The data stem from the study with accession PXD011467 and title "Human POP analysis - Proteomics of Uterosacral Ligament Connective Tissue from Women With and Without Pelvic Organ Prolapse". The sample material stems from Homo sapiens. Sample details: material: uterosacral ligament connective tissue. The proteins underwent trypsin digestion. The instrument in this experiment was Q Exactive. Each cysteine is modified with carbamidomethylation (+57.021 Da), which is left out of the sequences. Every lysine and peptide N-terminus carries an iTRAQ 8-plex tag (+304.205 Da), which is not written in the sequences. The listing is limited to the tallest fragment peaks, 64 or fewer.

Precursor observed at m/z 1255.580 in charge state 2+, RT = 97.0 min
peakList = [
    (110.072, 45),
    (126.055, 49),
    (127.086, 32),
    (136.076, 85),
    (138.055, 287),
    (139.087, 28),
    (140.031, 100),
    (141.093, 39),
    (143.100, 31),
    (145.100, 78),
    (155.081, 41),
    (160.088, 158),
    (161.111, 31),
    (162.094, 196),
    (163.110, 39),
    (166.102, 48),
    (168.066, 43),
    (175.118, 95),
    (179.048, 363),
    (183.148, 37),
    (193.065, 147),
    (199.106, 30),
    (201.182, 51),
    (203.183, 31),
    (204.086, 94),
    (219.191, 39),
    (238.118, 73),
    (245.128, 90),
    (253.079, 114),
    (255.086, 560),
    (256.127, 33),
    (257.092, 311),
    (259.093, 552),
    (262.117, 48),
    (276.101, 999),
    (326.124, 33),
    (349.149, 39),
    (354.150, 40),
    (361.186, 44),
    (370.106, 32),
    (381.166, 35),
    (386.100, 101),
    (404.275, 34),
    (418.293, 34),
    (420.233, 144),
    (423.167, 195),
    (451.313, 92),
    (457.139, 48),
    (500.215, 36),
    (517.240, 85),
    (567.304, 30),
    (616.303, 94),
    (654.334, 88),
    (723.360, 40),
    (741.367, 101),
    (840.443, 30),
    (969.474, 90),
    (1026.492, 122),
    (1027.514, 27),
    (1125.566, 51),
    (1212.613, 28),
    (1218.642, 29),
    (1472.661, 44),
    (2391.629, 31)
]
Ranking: {"DFSSVEGVSMEPGTFNVFPC": "near certain, 99%"}
Modified residues: only the fixed ones
Chemical formula: C104[13C]7H164N25[15N]O36S2
Calculated mass: 2509.1448 Da
Backbone bonds with an ion: 13 of 19
Source protein: Collagen alpha-1(XIV) chain (COL14A1, Q05707)
Protein positions: 1242-1261
Observed mass: 2509.145 Da
Cleavage: one end was not made by the enzyme
Stretches of unproven order: M10-E11, P12-V17
Peak labels:
179.048 → y1+
238.118 → internal-PGT-H2O
256.127 → internal-PGT
276.101 → y2+
361.186 → internal-FNV
420.233 → b1+
423.167 → y3+
517.240 → internal-PGTFN
567.304 → b2+
616.303 → internal-PGTFNV
654.334 → b3+
723.360 → b4-H2O+
741.367 → b4+
840.443 → b5+
969.474 → b6+
1026.492 → b7+
1125.566 → b8+
1212.613 → b9+
1472.661 → b11+